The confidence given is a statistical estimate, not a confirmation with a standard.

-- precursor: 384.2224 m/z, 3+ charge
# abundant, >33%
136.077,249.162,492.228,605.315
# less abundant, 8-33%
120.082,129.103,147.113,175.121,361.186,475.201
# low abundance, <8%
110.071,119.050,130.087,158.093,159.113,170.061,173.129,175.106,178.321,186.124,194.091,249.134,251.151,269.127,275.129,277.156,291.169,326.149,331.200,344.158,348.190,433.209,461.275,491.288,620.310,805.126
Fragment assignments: none
Best hit: no reliable match
Neutral mass: 1149.645 Da

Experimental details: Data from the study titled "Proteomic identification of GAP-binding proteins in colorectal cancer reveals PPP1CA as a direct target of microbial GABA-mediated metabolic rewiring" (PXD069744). The sample under study is from Homo sapiens. Sample details: strain: RKO; material: cell lysate; health: colorectal cancer; treatment: vehicle (DMSO). Digestion was done with trypsin. The instrument was Orbitrap Fusion Lumos, and the fragmentation method was HCD.